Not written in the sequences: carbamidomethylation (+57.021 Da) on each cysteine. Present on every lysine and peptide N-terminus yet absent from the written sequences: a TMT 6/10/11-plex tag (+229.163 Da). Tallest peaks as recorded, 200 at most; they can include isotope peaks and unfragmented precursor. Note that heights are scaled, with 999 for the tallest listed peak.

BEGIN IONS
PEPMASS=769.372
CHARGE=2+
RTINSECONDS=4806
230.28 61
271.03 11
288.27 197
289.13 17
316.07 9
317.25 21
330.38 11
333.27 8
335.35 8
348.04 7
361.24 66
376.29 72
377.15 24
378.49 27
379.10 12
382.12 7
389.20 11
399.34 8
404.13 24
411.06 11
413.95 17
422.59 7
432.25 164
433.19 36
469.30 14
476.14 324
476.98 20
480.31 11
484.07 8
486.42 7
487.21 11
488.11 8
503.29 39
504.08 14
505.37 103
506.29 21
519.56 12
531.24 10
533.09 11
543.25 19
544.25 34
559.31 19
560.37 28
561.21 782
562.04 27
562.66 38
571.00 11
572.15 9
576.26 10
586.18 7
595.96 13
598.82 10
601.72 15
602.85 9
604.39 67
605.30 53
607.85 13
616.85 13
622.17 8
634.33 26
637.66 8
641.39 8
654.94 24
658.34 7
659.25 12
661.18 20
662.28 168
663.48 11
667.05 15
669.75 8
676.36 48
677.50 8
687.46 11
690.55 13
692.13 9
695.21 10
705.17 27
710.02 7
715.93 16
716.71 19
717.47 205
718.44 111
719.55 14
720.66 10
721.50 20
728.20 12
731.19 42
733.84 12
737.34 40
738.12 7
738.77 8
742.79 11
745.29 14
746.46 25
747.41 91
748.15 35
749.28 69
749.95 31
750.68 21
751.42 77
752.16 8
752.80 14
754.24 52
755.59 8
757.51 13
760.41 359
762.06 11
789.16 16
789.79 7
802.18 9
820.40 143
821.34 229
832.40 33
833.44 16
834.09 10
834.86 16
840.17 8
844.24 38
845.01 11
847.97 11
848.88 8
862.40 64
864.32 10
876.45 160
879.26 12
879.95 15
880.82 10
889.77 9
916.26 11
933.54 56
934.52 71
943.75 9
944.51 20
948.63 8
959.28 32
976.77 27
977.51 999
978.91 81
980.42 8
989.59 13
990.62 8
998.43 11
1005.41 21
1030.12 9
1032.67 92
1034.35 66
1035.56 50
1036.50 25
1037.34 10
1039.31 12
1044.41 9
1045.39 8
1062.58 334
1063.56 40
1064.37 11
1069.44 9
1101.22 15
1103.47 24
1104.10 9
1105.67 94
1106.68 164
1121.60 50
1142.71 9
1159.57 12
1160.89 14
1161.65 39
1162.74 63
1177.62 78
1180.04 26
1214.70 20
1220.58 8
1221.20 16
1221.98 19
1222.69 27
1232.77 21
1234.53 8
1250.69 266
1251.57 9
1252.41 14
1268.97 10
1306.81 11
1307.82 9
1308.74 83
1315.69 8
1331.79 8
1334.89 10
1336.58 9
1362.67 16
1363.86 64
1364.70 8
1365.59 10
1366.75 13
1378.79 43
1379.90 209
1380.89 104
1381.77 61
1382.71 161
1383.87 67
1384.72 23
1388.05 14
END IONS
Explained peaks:
* 288.27 = y(2)
* 561.21 = y(5)
* 676.36 = y(6)
* 876.45 = y(8)
* 1005.41 = y(9)
* 1062.58 = y(10)
* 1177.62 = y(11)
* 361.24 = b(1)
* 476.14 = b(2)
* 662.28 = b(4)
* 749.28 = b(5)
* 862.40 = b(6)
* 977.51 = b(7)
* 1121.60 = b(9)
* 1250.69 = b(10)
* 1363.86 = b(11)
* 544.25 = y(5)-NH3
* 1103.47 = b(9)-H2O
* 505.37 = a(3)
* 634.33 = a(4)
* 721.50 = a(5)
* 760.41 = precursor-H2O^2
* 476.98 = b(2) iso1
* 562.04 = y(5) iso1
* 677.50 = y(6) iso1
* 1063.56 = y(10) iso1
* 1251.57 = b(10) iso1
* 1364.70 = b(11) iso1
Interpretation: MDGESLDGSEIR [firm]
Modifications: only the fixed ones | Calculated monoisotopic mass: 1536.7293 Da | Share of listed intensity explained: 47% | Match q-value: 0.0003 | Taxon: Paratrimastix pyriformis | Observed mass: 1536.729 Da | Order not fixed by the main ion series: G8-S9

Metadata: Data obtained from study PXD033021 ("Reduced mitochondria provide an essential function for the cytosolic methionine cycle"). Species sampled: Paratrimastix pyriformis. The sample: material: cells; tmt channels: differential centrifugation subcellular fractions (LOPIT). enzyme=trypsin. The instrument in this experiment was Orbitrap Fusion; ions were fragmented by CID. Low-resolution MS/MS; allow 0.5 m/z on fragment masses.